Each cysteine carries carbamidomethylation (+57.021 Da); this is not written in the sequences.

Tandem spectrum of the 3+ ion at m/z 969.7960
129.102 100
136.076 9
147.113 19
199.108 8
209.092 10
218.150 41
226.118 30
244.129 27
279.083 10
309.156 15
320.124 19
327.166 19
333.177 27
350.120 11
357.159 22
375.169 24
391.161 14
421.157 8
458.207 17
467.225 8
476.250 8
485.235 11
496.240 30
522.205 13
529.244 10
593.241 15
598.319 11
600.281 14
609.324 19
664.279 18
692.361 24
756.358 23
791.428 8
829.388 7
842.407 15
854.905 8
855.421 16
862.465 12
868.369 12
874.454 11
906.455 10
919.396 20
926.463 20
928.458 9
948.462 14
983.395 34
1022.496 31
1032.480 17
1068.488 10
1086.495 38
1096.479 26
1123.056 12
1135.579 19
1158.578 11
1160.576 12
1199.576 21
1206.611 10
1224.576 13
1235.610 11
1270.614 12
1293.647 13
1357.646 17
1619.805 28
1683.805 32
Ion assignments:
147.113,y1
218.150,y2
333.177,y3
496.240,y4
609.324,y5
756.358,y6
855.421,y7
926.463,y8
1086.495,y9
1199.576,y10
1270.614,y11
1357.646,y12
1683.805,y15
842.407,y15 2+
906.455,y16 2+
244.129,b2
375.169,b3
522.205,b4
593.241,b5
664.279,b6
868.369,b8
983.395,b9
1096.479,b10
1224.576,b11
854.905,b16 2+
129.102,y1-H2O
692.361,y6-CH4SO
791.428,y7-CH4SO
862.465,y8-CH4SO
1022.496,y9-CH4SO
1068.488,y9-H2O
1135.579,y10-CH4SO
1206.611,y11-CH4SO
1293.647,y12-CH4SO
1619.805,y15-CH4SO
874.454,y16-CH4SO 2+
226.118,b2-H2O
357.159,b3-H2O
458.207,b4-CH4SO
529.244,b5-CH4SO
600.281,b6-CH4SO
919.396,b9-CH4SO
1032.480,b10-CH4SO
1160.576,b11-CH4SO
948.462,p-CH4SO 3+
199.108,int PT
279.083,int MM[Oxidation]
309.156,int PTQ-H2O
320.124,int GFD
327.166,int PTQ
350.120,int MM[Oxidation]A
391.161,int AGFD
421.157,int MM[Oxidation]AA
485.235,int PTQSA
598.319,int PTQSAI
136.076,immonium Y
Match: DKMM[Oxidation]AAGFDIKPTQSAICAVM[Oxidation]LYDAK - 95%; else DKM[Oxidation]MAAGFDIKPTQSAICAVM[Oxidation]LYDAK - 5%
PTMs: oxidation on M4 and oxidation on M21; Molecular formula: C125H203N31O40S4; Monoisotopic mass: 2906.3686 Da; Precursor error: -0.9 ppm; Intensity explained: 94%; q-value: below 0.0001; Protein: 2-amino-3-ketobutyrate coenzyme A ligase (kbl, A0A2G9II59); Residues: 308-333; Organism: Prevotella intermedia; Precursor neutral mass: 2906.366 Da; Order taken from the database: D1-K2, G7-F8, P12-Q14

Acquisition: organism=Prevotella intermedia ATCC 25611 = DSM 20706. Sample conditions: strain: ATCC 25611. The enzyme used for digestion was trypsin. Mass spectrometer used: Orbitrap Fusion Lumos.